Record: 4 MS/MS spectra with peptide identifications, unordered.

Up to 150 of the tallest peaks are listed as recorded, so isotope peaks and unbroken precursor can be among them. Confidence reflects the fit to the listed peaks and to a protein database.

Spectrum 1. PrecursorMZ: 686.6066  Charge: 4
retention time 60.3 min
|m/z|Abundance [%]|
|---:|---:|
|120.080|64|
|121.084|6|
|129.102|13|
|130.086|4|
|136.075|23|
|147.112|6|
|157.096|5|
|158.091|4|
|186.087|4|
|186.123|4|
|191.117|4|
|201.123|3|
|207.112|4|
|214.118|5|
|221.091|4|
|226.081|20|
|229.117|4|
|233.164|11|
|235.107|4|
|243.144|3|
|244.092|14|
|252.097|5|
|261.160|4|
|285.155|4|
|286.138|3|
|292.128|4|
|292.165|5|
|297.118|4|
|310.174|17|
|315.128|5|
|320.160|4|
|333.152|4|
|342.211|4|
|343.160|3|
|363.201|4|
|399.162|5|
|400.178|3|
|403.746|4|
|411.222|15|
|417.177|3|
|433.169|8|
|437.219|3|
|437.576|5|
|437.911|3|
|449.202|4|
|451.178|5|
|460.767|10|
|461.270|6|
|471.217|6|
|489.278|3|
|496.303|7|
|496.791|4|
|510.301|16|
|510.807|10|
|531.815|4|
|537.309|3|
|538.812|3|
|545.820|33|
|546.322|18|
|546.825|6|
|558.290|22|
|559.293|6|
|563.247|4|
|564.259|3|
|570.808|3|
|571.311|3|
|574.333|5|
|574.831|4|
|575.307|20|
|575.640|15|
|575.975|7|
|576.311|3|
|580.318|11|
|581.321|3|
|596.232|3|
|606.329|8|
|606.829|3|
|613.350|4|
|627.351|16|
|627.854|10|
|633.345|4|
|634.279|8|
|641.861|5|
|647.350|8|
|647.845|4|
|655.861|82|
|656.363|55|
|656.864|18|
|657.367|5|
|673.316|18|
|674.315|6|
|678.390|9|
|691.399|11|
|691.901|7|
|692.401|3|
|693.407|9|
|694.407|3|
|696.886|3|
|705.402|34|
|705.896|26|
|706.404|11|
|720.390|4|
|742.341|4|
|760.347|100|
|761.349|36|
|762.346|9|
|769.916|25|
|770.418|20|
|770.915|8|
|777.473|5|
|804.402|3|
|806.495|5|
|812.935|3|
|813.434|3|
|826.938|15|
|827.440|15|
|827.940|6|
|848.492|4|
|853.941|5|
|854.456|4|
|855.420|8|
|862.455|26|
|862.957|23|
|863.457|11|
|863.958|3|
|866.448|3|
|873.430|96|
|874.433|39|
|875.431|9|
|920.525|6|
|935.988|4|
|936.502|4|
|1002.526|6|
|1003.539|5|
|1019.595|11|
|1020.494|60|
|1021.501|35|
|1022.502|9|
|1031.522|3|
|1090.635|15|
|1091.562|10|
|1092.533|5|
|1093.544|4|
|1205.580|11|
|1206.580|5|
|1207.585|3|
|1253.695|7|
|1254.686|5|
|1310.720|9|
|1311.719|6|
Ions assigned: 147.112 -> y1 +K, 310.174 -> y2 +Y, 411.222 -> y3 +T, 558.290 -> y4 +F, 673.316 -> y5 +D, 760.347 -> y6 +S, 873.430 -> y7 +L, 437.219 -> y7²⁺, 1020.494 -> y8 +F, 1205.580 -> y10 +NA, 243.144 -> b2 +NK, 342.211 -> b3 +V, 580.318 -> b5 +TH, 693.407 -> b6 +I, 403.746 -> b7²⁺ +L, 920.525 -> b8 +N, 460.767 -> b8²⁺, 1019.595 -> b9 +V, 510.301 -> b9²⁺, 1090.635 -> b10 +A, 545.820 -> b10²⁺, 1253.695 -> b11 +Y, 627.351 -> b11²⁺, 1310.720 -> b12 +G, 655.861 -> b12²⁺, 437.576 -> b12³⁺, 705.402 -> b13²⁺ +V, 769.916 -> b14²⁺ +E, 826.938 -> b15²⁺ +N, 862.455 -> b16²⁺ +A, 575.307 -> b16³⁺, 935.988 -> b17²⁺ +F, 129.102 -> y1-H2O, 130.086 -> y1-NH3, 292.165 -> y2-H2O, 742.341 -> y6-H2O, 855.420 -> y7-H2O, 537.309 -> b10-NH3²⁺, 647.350 -> b12-NH3²⁺, 696.886 -> b13-NH3²⁺, 853.941 -> b16-NH3²⁺, 157.096 -> GV internal, 158.091 -> NA-CO internal, 186.087 -> NA internal, 186.123 -> NV-CO internal, 201.123 -> VT internal, 207.112 -> AY-CO internal, 214.118 -> NV internal, 221.091 -> YG internal, 226.081 -> EN-H2O internal, 229.117 -> VE internal, 233.164 -> FL-CO internal, 235.107 -> AY internal, 244.092 -> EN internal, 261.160 -> FL internal, 285.155 -> NVA internal, 286.138 -> GVE internal, 292.128 -> AYG internal, 297.118 -> ENA-H2O internal, 315.128 -> ENA internal, 320.160 -> YGV internal, 333.152 -> NAF internal, 343.160 -> VEN internal, 400.178 -> GVEN internal, 449.202 -> YGVE internal, 451.178 -> SDFT internal, 120.080 -> F immonium, 136.075 -> Y immonium, 121.084 -> F immonium 13C, 437.911 -> b12³⁺ 13C, 461.270 -> b8²⁺ 13C, 510.807 -> b9²⁺ 13C, 546.322 -> b10²⁺ 13C, 546.825 -> b10²⁺ 13C2, 559.293 -> y4 13C, 575.640 -> b16³⁺ 13C, 575.975 -> b16³⁺ 13C2, 576.311 -> b16³⁺ 13C3, 581.321 -> b5 13C, 627.854 -> b11²⁺ 13C, 656.363 -> b12²⁺ 13C, 656.864 -> b12²⁺ 13C2, 657.367 -> b12²⁺ 13C3, 674.315 -> y5 13C, 694.407 -> b6 13C, 761.349 -> y6 13C, 762.346 -> y6 13C2, 770.418 -> b14²⁺ 13C, 770.915 -> b14²⁺ 13C2, 827.440 -> b15²⁺ 13C, 827.940 -> b15²⁺ 13C2, 862.957 -> b16²⁺ 13C, 863.457 -> b16²⁺ 13C2, 863.958 -> b16²⁺ 13C3, 874.433 -> y7 13C, 875.431 -> y7 13C2, 1021.501 -> y8 13C, 1022.502 -> y8 13C2, 1206.580 -> y10 13C, 1207.585 -> y10 13C2, 1311.719 -> b12 13C
Candidates, best first: {"NKVTHILNVAYGVENAFLSDFTYK": 0.99}
Calculated mass: 2742.4017 Da
Cleavages seen: 21 of 23

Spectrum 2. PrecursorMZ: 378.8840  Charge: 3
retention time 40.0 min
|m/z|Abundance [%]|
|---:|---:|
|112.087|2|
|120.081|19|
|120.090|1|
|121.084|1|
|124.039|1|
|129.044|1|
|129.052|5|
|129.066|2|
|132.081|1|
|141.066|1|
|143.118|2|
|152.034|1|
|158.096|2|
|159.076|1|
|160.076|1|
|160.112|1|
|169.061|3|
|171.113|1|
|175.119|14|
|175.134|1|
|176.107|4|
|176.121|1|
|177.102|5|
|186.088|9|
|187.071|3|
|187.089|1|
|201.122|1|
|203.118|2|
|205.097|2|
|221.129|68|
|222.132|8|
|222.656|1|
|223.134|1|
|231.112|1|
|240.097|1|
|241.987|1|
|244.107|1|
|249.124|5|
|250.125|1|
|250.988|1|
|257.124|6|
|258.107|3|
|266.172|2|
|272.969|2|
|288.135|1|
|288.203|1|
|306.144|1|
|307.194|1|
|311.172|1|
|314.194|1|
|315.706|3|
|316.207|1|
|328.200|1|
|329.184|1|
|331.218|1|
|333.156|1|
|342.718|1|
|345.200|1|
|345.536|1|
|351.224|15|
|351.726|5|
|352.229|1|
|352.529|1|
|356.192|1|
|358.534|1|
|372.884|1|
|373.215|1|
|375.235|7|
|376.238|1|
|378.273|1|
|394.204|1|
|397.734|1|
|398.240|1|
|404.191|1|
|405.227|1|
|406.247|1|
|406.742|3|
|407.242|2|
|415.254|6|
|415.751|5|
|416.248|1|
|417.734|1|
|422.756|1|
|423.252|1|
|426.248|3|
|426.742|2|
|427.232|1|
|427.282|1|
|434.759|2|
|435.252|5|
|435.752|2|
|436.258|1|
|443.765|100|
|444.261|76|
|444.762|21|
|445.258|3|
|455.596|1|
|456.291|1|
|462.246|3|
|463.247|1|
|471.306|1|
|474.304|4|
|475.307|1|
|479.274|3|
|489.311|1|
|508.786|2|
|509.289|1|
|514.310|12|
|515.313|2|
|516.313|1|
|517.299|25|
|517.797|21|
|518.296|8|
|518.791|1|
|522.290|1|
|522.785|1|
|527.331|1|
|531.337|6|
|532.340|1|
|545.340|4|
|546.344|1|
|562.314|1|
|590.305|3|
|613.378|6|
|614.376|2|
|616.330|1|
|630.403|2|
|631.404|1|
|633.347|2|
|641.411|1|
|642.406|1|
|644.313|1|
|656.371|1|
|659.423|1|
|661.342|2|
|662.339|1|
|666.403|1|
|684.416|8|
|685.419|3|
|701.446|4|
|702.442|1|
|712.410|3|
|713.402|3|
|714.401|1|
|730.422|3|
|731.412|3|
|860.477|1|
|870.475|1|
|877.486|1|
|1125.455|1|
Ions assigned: 175.119 -> y1 +R, 331.218 -> y2 +R, 222.656 -> y3²⁺ +L, 531.337 -> y4 +S, 266.172 -> y4²⁺, 630.403 -> y5 +V, 315.706 -> y5²⁺, 701.446 -> y6 +A, 351.224 -> y6²⁺, 415.254 -> y7²⁺ +Q, 443.765 -> y8²⁺ +G, 517.299 -> y9²⁺ +F, 345.200 -> y9³⁺, 249.124 -> b2 +TF, 306.144 -> b3 +G, 314.194 -> y2-NH3, 427.282 -> y3-NH3, 514.310 -> y4-NH3, 613.378 -> y5-NH3, 307.194 -> y5-NH3²⁺, 684.416 -> y6-NH3, 406.247 -> y7-H2O²⁺, 406.742 -> y7-NH3²⁺, 434.759 -> y8-H2O²⁺, 435.252 -> y8-NH3²⁺, 508.786 -> y9-NH3²⁺, 231.112 -> b2-H2O, 288.135 -> b3-H2O, 221.129 -> a2, 372.884 -> parent-H2O³⁺, 143.118 -> AV-CO internal, 171.113 -> AV internal, 177.102 -> FG-CO internal, 186.088 -> GQ internal, 201.122 -> SL internal, 205.097 -> FG internal, 257.124 -> GQA internal, 333.156 -> FGQ internal, 356.192 -> GQAV internal, 404.191 -> FGQA internal, 456.291 -> VSLR internal, 112.087 -> R-NH3 immonium, 120.081 -> F immonium, 121.084 -> F immonium 13C, 176.121 -> y1 13C, 187.089 -> GQ internal 13C, 222.132 -> a2 13C, 223.134 -> a2 13C2, 250.125 -> b2 13C, 316.207 -> y5²⁺ 13C, 345.536 -> y9³⁺ 13C, 351.726 -> y6²⁺ 13C, 352.229 -> y6²⁺ 13C2, 373.215 -> parent-H2O³⁺ 13C, 407.242 -> y7-NH3²⁺ 13C, 415.751 -> y7²⁺ 13C, 435.752 -> y8-NH3²⁺ 13C, 436.258 -> y8-NH3²⁺ 13C2, 509.289 -> y9-NH3²⁺ 13C, 515.313 -> y4-NH3 13C, 516.313 -> y4-NH3 13C2, 517.797 -> y9²⁺ 13C, 518.296 -> y9²⁺ 13C2, 532.340 -> y4 13C, 614.376 -> y5-NH3 13C, 631.404 -> y5 13C, 685.419 -> y6-NH3 13C
Candidates, best first: {"TFGQAVSLRR": 0.99}
Calculated mass: 1133.6305 Da
Cleavages seen: 9 of 9

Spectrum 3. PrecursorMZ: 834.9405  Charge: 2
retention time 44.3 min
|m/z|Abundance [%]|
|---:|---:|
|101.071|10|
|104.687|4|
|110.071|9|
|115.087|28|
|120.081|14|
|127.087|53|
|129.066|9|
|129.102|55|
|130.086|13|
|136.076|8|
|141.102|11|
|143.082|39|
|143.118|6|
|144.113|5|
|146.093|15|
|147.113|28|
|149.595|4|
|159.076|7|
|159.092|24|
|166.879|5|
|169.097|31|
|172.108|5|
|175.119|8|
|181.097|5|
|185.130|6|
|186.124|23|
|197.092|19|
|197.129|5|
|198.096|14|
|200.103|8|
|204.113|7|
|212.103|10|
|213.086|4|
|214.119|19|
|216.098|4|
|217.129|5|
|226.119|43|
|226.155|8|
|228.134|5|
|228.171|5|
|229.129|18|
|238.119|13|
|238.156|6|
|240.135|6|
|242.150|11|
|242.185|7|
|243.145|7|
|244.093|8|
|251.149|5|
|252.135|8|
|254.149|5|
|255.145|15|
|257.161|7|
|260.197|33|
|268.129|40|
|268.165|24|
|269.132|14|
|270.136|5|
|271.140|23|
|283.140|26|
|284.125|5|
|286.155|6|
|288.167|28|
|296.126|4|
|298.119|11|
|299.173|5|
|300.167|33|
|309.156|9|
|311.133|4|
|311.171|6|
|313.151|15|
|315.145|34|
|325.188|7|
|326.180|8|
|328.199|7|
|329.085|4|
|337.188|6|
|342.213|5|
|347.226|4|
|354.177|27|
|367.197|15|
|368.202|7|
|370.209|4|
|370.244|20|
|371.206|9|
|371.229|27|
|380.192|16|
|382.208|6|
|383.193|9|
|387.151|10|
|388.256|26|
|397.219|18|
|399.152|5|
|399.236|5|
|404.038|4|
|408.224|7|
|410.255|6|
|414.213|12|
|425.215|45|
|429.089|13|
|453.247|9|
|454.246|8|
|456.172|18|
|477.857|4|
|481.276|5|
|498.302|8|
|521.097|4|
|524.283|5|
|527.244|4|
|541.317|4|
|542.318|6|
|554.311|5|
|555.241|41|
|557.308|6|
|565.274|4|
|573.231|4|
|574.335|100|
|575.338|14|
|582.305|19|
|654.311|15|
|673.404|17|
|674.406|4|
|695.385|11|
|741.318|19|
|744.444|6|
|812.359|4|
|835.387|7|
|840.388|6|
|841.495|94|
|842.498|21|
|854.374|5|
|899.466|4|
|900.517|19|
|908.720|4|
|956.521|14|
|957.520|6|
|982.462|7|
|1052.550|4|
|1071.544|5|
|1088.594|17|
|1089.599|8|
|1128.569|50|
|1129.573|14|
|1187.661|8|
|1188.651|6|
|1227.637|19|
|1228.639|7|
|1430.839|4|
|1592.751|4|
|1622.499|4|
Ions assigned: 147.113 -> y1 +K, 260.197 -> y2 +L, 388.256 -> y3 +Q, 574.335 -> y4 +W, 673.404 -> y5 +V, 744.444 -> y6 +A, 841.495 -> y7 +P, 956.521 -> y8 +D, 1071.544 -> y9 +D, 1128.569 -> y10 +G, 1227.637 -> y11 +V, 143.082 -> b2 +AA, 214.119 -> b3 +A, 271.140 -> b4 +G, 129.102 -> y1-H2O, 130.086 -> y1-NH3, 242.185 -> y2-H2O, 370.244 -> y3-H2O, 371.229 -> y3-NH3, 557.308 -> y4-NH3, 425.215 -> b5-NH3, 524.283 -> b6-NH3, 115.087 -> a2, 186.124 -> a3, 243.145 -> a4, 200.103 -> AAG internal, 268.165 -> PAV internal, 284.125 -> DPA internal, 300.167 -> AGK[Carbamyl] internal, 328.199 -> GK[Carbamyl]V internal, 371.206 -> AAGK[Carbamyl] internal, 383.193 -> DPAV internal, 387.151 -> VGDD internal, 399.152 -> DDPA internal, 399.236 -> AGK[Carbamyl]V internal, 414.213 -> VWQ internal, 454.246 -> PAVW internal, 582.305 -> PAVWQ internal, 695.385 -> PAVWQL internal, 101.071 -> Q immonium, 159.092 -> W immonium, 575.338 -> y4 13C, 674.406 -> y5 13C, 842.498 -> y7 13C, 957.520 -> y8 13C, 1129.573 -> y10 13C, 1228.639 -> y11 13C
Candidates, best first: {"AAAGK[Carbamyl]VGDDPAVWQLK": 0.99}
Calculated mass: 1667.8631 Da
Cleavages seen: 14 of 15

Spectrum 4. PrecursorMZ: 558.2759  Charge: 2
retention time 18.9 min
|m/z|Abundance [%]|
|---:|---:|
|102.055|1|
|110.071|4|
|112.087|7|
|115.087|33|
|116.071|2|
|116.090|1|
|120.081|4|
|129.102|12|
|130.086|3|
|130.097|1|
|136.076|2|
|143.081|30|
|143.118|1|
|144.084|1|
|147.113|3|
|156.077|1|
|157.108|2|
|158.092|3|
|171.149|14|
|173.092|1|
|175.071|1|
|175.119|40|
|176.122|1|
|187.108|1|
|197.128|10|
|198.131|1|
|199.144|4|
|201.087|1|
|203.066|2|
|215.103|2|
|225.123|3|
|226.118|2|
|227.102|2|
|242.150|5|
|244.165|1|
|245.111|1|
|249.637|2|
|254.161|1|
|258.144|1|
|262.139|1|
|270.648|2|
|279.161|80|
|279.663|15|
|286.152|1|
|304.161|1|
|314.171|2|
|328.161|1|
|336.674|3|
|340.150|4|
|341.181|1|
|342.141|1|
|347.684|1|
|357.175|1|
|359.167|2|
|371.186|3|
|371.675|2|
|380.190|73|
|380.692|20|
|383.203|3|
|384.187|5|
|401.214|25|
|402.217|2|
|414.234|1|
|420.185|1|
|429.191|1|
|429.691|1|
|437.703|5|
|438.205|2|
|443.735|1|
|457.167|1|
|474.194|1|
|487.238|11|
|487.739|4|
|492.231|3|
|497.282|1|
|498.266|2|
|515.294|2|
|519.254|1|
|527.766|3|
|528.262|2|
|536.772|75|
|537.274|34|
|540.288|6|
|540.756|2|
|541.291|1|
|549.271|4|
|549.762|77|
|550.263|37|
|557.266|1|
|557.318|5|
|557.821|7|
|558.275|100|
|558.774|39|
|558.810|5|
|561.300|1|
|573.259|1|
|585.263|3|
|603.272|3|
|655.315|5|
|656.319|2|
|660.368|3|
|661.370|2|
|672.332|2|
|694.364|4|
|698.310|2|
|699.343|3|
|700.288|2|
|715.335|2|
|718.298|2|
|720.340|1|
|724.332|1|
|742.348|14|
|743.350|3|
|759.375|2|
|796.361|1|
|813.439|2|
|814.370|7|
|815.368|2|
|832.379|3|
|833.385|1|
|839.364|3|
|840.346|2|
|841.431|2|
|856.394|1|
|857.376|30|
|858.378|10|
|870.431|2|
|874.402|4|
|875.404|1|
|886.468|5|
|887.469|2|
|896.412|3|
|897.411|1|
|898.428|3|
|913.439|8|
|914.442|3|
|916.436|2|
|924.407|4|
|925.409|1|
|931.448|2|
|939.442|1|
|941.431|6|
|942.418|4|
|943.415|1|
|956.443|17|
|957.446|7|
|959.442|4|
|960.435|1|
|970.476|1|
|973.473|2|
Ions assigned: 175.119 -> y1 +R, 304.161 -> y2 +E, 401.214 -> y3 +P, 279.161 -> y4²⁺ +R, 336.674 -> y5²⁺ +D, 759.375 -> y6 +S, 380.190 -> y6²⁺, 874.402 -> y7 +D, 437.703 -> y7²⁺, 973.473 -> y8 +V, 487.238 -> y8²⁺, 143.081 -> b1 +[Carbamyl]-V, 242.150 -> b2 +V, 357.175 -> b3 +D, 715.335 -> b6 +SDR, 941.431 -> b8 +PE, 157.108 -> y1-H2O, 158.092 -> y1-NH3, 286.152 -> y2-H2O, 383.203 -> y3-H2O, 384.187 -> y3-NH3, 540.288 -> y4-NH3, 270.648 -> y4-NH3²⁺, 655.315 -> y5-NH3, 328.161 -> y5-NH3²⁺, 742.348 -> y6-NH3, 371.186 -> y6-H2O²⁺, 371.675 -> y6-NH3²⁺, 856.394 -> y7-H2O, 857.376 -> y7-NH3, 429.191 -> y7-NH3²⁺, 956.443 -> y8-NH3, 698.310 -> b6-NH3, 924.407 -> b8-NH3, 115.087 -> a1, 913.439 -> a8, 549.271 -> parent-H2O²⁺, 549.762 -> parent-NH3²⁺, 558.275 -> parent²⁺, 175.071 -> DS-CO internal, 187.108 -> VD-CO internal, 203.066 -> DS internal, 215.103 -> VD internal, 227.102 -> PE internal, 254.161 -> RP internal, 359.167 -> SDR internal, 474.194 -> DSDR internal, 102.055 -> E immonium, 112.087 -> R-NH3 immonium, 116.090 -> a1 13C, 144.084 -> b1 13C, 176.122 -> y1 13C, 279.663 -> y4²⁺ 13C, 380.692 -> y6²⁺ 13C, 402.217 -> y3 13C, 429.691 -> y7-NH3²⁺ 13C, 438.205 -> y7²⁺ 13C, 487.739 -> y8²⁺ 13C, 541.291 -> y4-NH3 13C, 550.263 -> parent-NH3²⁺ 13C, 558.774 -> parent²⁺ 13C, 656.319 -> y5-NH3 13C, 743.350 -> y6-NH3 13C, 858.378 -> y7-NH3 13C, 875.404 -> y7 13C, 914.442 -> a8 13C, 925.409 -> b8-NH3 13C, 957.446 -> y8-NH3 13C
Candidates, best first: {"[Carbamyl]-VVDSDRPER": 0.99}
Calculated mass: 1114.5367 Da
Cleavages seen: 8 of 8

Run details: The sample comes from Homo sapiens. The enzyme used for digestion was trypsin. Fragmentation | HCD.